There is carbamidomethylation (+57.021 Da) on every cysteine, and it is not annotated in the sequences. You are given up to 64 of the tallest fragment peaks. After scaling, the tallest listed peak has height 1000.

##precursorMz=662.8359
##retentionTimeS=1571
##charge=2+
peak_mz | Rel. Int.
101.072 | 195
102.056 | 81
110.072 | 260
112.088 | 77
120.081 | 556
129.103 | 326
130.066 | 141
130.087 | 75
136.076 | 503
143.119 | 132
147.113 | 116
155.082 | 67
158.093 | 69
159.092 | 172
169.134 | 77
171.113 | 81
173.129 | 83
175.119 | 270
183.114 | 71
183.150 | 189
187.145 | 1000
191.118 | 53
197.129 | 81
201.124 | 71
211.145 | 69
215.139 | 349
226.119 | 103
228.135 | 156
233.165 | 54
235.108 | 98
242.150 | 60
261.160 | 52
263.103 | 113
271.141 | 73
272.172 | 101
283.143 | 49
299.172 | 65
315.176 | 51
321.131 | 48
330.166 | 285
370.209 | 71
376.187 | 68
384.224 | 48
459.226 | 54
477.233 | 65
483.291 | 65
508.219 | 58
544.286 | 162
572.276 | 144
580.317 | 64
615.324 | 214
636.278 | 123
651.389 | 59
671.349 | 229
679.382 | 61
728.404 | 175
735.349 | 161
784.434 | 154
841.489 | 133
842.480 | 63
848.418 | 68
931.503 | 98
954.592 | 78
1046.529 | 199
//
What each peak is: imm(Q) 101.072; imm(E) 102.056; imm(R-17) 112.088; imm(F) 120.081; y1-17 158.093; y1 175.119; a2 187.145; b2-18 197.129; b2 215.139; y3-64 315.176; b3 330.166; internal-LDF 376.187; b4-18 459.226; b4 477.233; y4 508.219; y5-64 572.276; y5 636.278; y6-64 671.349; y6 735.349; y7-64 784.434; y8-64 931.503; y9-64 1046.529
Call: TLDFLVQEM[Oxidation]GR (near certain)
Chemical formula: C57H93N15O19S
Precursor mass error: +6.0 ppm
Share of listed intensity explained: 48%
Cleavages seen: 7 of 10
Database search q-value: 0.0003
Measured neutral mass: 1323.657 Da

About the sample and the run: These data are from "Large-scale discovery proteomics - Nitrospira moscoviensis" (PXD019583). Sample origin: Nitrospira moscoviensis. Conditions of this sample: strain: M-1; genome: NZ_CP011801.1; material: cells; medium: NOB mineral salts medium with nitrite; setting: membrane bioreactor, steady state; extract: membrane protein fraction (DDM solubilised). Proteins were cut into peptides with trypsin. Source instrument: Q Exactive.